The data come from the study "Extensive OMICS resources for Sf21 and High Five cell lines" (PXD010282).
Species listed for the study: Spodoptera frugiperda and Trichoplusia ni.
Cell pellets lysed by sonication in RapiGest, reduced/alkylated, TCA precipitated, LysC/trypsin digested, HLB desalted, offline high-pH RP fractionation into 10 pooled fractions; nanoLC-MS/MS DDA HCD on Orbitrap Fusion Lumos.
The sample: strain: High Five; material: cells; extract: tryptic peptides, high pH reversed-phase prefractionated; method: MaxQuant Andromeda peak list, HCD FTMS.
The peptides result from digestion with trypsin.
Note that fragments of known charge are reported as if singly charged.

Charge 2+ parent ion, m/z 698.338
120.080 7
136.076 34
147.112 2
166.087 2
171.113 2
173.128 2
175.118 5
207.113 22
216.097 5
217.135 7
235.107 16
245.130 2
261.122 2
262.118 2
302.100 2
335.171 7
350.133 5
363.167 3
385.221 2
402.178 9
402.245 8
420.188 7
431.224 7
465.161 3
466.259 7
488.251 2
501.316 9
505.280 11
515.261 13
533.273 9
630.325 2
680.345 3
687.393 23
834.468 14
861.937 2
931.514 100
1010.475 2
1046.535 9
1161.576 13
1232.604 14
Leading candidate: YADDPFWVNLR
Conf.: confident, 99%
Mods: none
Theoretical neutral mass: 1394.6619 Da
Intensity explained: 79%
Bonds covered: 9 of 10
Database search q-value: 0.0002
Stretches of unproven order: N9-L10
Identified fragments: imm F = 120.080; imm Y = 136.076; y1 = 175.118; a2 = 207.113; internal PF-CO = 217.135; b2 = 235.107; internal PF = 245.130; internal ADD = 302.100; b3 = 350.133; y3-NH3 = 385.221; y3 = 402.245; b4 = 465.161; y7++ = 466.259; y4 = 501.316; y8-NH3++ = 515.261; y5 = 687.393; y6 = 834.468; y7 = 931.514; y8 = 1046.535; y9 = 1161.576; y10 = 1232.604